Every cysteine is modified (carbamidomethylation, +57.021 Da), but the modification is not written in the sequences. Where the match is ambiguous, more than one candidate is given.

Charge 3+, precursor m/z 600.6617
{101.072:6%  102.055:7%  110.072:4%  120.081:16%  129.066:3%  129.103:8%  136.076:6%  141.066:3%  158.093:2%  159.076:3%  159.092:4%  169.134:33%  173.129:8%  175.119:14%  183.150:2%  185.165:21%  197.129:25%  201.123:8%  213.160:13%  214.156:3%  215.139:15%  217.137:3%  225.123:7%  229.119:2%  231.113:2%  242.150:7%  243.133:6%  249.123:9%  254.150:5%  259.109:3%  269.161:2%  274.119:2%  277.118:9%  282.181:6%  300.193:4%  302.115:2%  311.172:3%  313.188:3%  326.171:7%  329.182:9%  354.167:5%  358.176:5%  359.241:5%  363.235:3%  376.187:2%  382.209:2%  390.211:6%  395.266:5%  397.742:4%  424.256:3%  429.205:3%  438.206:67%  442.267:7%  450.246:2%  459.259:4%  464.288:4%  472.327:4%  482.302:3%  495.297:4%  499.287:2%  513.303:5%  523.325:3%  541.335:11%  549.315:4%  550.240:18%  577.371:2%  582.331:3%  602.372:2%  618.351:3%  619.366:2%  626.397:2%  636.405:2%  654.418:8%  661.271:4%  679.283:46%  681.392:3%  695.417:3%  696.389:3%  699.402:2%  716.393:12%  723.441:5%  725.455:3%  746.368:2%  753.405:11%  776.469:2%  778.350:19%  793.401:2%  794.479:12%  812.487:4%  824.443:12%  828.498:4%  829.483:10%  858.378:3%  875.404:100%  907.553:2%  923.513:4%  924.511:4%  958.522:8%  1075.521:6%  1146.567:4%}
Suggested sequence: VLSLQIASIPVECSQR - 0.99
Modifications: only the fixed ones; Molecular formula: C77H134N22O25S; Monoisotopic mass: 1798.9611 Da; Precursor mass error: +1.2 ppm; Share of listed intensity explained: 66%; Backbone bonds with an ion: 12 of 15; Source protein: Nuclear factor of activated T-cells, cytoplasmic 3 (NFATC3, Q12968); Location: 579-594; Species: Homo sapiens; Neutral mass: 1798.963 Da; Residues the ladder does not order: V1-L2, L4-Q5, S14-Q15
Ion assignments: Imm-Q = 101.072, Imm-E = 102.055, int(AS-H2O) = 141.066, y1-NH3 = 158.093, int(AS) = 159.076, int(PV-CO) = 169.134, int(LS-CO) = 173.129, y1 = 175.119, a2 = 185.165, int(PV) = 197.129, int(LS) = 201.123, b2 = 213.160, int(LQ-CO) = 214.156, int(VE) = 229.119, int(LQ) = 242.150, b3-H2O = 282.181, b3 = 300.193, int(SLQ-H2O) = 311.172, int(QIA) = 313.188, int(PVE) = 326.171, int(SLQ) = 329.182, y3 = 390.211, b4-H2O = 395.266, y7-H2O 2+ = 429.205, y7 2+ = 438.206, int(LSLQ) = 442.267, b5-H2O = 523.325, b5 = 541.335, y4 = 550.240, b6-H2O = 636.405, b6 = 654.418, y5-H2O = 661.271, y5 = 679.283, b7 = 725.455, y6 = 778.350, b8-H2O = 794.479, b8 = 812.487, y7-NH3 = 858.378, y7 = 875.404, b9-H2O = 907.553, y9 = 1075.521, y10 = 1146.567
Apparently also in the isolation window: EFVAGFVQFR, charge 2, m/z 600.31; its peaks: b2 = 277.118, b3 = 376.187, y3 = 450.246, y4 = 549.315, y6 = 753.405, y7 = 824.443, y8 = 923.513

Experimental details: The sample analysed here came from Homo sapiens. Enzymatic digestion was performed using trypsin. Method used for fragmentation: HCD.